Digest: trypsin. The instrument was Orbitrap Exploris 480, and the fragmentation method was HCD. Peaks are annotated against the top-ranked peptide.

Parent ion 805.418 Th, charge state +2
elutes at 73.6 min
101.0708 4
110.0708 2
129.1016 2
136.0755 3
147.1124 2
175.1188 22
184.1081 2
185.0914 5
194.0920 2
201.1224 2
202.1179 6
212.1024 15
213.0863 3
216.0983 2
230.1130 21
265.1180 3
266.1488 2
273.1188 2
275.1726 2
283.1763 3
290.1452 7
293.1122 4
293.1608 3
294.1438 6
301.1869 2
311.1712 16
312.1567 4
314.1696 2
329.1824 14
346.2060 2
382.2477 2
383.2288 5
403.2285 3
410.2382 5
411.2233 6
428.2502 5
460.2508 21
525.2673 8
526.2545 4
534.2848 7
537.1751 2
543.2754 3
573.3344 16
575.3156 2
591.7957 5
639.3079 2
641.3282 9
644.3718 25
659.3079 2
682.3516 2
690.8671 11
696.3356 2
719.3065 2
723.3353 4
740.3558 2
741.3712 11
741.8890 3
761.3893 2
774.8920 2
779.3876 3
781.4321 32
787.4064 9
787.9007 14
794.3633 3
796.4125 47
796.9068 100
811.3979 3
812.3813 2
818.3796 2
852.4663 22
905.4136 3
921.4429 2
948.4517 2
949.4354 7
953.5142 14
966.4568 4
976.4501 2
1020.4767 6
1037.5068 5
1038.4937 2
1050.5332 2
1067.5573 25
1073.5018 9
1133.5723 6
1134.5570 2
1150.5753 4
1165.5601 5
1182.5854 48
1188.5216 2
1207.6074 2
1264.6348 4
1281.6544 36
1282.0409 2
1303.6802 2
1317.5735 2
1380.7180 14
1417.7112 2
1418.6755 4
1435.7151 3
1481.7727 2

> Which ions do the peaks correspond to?
101.0708 a1 | 110.0708 imm H | 175.1188 y1 | 201.1224 internal-TV | 202.1179 a2 | 212.1024 b2-H2O | 213.0863 b2-NH3 | 216.0983 internal-NT | 230.1130 b2 | 273.1188 y2-NH3 | 290.1452 y2 | 301.1869 a3 | 311.1712 b3-H2O | 312.1567 b3-NH3 | 314.1696 internal-VVD | 329.1824 b3 | 403.2285 y3 | 410.2382 b4-H2O | 411.2233 b4-NH3 | 428.2502 b4 | 460.2508 y4 | 525.2673 b5-H2O | 526.2545 b5-NH3 | 534.2848 y10²⁺ | 543.2754 b5 | 573.3344 y5 | 591.7957 y11²⁺ | 639.3079 b6-H2O | 641.3282 y12²⁺ | 644.3718 y6 | 682.3516 y13-NH3²⁺ | 690.8671 y13²⁺ | 740.3558 b7-H2O | 781.4321 y7 | 796.4125 prec-H2O²⁺ | 796.9068 prec-NH3²⁺ | 811.3979 b8-H2O | 812.3813 b8-NH3 | 852.4663 y8 | 948.4517 b9-H2O | 949.4354 b9-NH3 | 953.5142 y9 | 966.4568 b9 | 1020.4767 b10-NH3 | 1037.5068 b10 | 1050.5332 y10-NH3 | 1067.5573 y10 | 1150.5753 b11 | 1165.5601 y11-NH3 | 1182.5854 y11 | 1207.6074 b12 | 1264.6348 y12-NH3 | 1281.6544 y12 | 1380.7180 y13 | 1417.7112 b14-H2O | 1418.6755 b14-NH3 | 1435.7151 b14 | 1481.7727 y14

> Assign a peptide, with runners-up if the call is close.
QTVVDNTAHALGIDR
Match confidence: 99%